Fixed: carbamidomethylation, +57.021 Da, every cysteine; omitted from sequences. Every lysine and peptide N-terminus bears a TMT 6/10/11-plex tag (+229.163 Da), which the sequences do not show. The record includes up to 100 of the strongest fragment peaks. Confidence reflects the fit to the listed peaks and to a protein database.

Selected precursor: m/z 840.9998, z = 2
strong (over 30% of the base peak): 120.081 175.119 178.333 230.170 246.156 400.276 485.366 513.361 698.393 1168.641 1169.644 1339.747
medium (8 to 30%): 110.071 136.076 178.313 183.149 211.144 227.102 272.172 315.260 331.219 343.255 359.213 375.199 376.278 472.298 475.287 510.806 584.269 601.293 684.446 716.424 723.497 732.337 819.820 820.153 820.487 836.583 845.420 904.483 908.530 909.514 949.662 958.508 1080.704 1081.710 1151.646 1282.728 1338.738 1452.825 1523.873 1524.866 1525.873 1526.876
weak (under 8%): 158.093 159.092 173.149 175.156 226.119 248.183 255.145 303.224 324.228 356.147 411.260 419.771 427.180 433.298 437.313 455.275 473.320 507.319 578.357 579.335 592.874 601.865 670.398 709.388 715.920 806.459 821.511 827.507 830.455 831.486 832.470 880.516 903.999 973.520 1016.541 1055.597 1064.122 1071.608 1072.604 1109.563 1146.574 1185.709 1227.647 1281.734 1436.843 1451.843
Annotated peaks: 175.119 = y1 | 246.156 = y2 | 375.199 = y3 | 601.293 = y5 | 732.337 = y6 | 845.420 = y7 | 958.508 = y8 | 1168.641 = y10 | 1281.734 = y11 | 1338.738 = y12 | 343.255 = b1 | 400.276 = b2 | 513.361 = b3 | 723.497 = b5 | 836.583 = b6 | 949.662 = b7 | 1080.704 = b8 | 158.093 = y1-NH3 | 584.269 = y5-NH3 | 315.260 = a1 | 485.366 = a3 | 324.228 = int LPL | 356.147 = int PEE | 427.180 = int PEEA | 437.313 = int LPLL | 230.170 = intact tag | 1169.644 = y10 isotope
Suggested sequence: LGLPLLLMPEEAR
Match probability: 0.99
Modified residues: only the fixed ones | Calculated monoisotopic mass: 1679.9847 Da | Error: +0.2 ppm | Share of listed intensity explained: 50% | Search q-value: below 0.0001

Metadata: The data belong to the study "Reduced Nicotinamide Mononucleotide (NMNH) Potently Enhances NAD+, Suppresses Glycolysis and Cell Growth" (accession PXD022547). Sample source (organism): Homo sapiens. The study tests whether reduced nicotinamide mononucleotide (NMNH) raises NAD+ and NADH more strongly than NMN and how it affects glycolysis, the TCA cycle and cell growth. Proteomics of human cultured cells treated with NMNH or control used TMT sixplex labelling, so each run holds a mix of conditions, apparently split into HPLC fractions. Sample conditions: material: cultured cells. The digestion used trypsin. These are HCD spectra acquired on Orbitrap Fusion Lumos.